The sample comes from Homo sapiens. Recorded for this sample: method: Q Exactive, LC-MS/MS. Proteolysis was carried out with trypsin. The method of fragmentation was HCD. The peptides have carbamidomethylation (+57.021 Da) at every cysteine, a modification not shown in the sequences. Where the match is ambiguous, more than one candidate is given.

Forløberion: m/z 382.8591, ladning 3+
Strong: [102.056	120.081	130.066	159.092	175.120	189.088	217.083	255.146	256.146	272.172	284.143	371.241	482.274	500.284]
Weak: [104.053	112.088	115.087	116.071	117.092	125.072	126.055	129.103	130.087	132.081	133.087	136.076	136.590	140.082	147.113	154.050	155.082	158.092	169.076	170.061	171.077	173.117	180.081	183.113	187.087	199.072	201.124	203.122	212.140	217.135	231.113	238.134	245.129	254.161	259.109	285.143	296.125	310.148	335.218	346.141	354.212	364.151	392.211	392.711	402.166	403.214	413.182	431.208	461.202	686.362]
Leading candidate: SEFPWEVPR (very high, 99%)
Modifications: none
Elemental formula: C54H75N13O15
Calculated monoisotopic mass: 1145.5506 Da
Intensity explained: 66%
Protein match: S-adenosylmethionine synthase isoform type-1 (MAT1A, Q00266)
Species: Homo sapiens
Order not shown by the fragments: S1-E2
Identified fragments: imm E at 102.056; imm R-NH3 at 112.088; imm F at 120.081; y2^2 at 136.590; y1-NH3 at 158.092; imm W at 159.092; y1 at 175.120; a2 at 189.088; b2-H2O at 199.072; b2 at 217.083; int. FP-CO at 217.135; int. FP at 245.129; y2-H2O at 254.161; y2-NH3 at 255.146; y2 at 272.172; b3-H2O at 346.141; y3-NH3 at 354.212; b3 at 364.151; y3 at 371.241; y6^2 at 392.211; int. PWE at 413.182; int. FPW at 431.208; b4 at 461.202; y4-H2O at 482.274; y4 at 500.284; y5 at 686.362